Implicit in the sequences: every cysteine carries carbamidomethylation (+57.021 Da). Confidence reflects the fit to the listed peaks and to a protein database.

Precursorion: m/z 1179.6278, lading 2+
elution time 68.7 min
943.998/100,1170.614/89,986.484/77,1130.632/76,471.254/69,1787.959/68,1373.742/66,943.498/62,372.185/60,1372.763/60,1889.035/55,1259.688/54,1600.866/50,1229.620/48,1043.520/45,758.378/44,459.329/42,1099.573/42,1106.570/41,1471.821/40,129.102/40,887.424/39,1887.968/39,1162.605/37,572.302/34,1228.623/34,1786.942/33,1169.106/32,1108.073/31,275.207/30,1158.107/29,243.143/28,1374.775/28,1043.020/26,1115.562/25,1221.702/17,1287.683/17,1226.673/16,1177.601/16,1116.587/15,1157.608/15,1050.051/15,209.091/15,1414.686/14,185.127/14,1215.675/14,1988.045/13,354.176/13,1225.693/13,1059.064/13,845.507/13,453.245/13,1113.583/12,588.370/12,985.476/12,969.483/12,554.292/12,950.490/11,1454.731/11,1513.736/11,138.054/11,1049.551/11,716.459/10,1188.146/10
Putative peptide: NKEVTWEVLEGEVEKEALKK
Reliability: very strong
Next best: n/a
Modifications: none
Calculated mass: 2357.2478 Da
Mass error: -2.9 ppm
Matched intensity: 61%
Bond coverage: 16 of 19
Protein: Lupus La protein (SSB, P05455)
Location: 298-317
Protein's organism: Homo sapiens
Neutral mass: 2357.241 Da
Stretches of unproven order: N1-K2, G11-E12, A17-L18
Identified fragments:
* 275.21 = y2
* 459.33 = y4
* 588.37 = y5
* 716.46 = y6
* 845.51 = y7
* 1130.63 = y10
* 1259.69 = y11
* 1372.76 = y12
* 1471.82 = y13
* 1600.87 = y14
* 1786.94 = y15
* 243.14 = b2
* 372.19 = b3
* 471.25 = b4
* 572.30 = b5
* 758.38 = b6
* 887.42 = b7
* 986.48 = b8
* 1099.57 = b9
* 1228.62 = b10
* 1414.69 = b12
* 1513.74 = b13
* 1106.57 = b19^2
* 129.10 = y1-18
* 1049.55 = y18-18^2
* 1050.05 = y18-17^2
* 1113.58 = y19-18^2
* 354.18 = b3-18
* 453.25 = b4-18
* 554.29 = b5-18
* 969.48 = b8-17
* 1170.61 = parent-18^2
* 185.13 = internal AL
* 1229.62 = b10+i
* 1787.96 = y15+i

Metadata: Sample from Homo sapiens. The sample: extract: whole proteome; method: triplex SILAC (light/medium/heavy), basic reversed-phase fractionation, Q Exactive; silac mix: light lenalidomide 1 uM, medium lenalidomide 10 uM, heavy DMSO; fraction: 21. Digest: trypsin. Acquired with HCD fragmentation.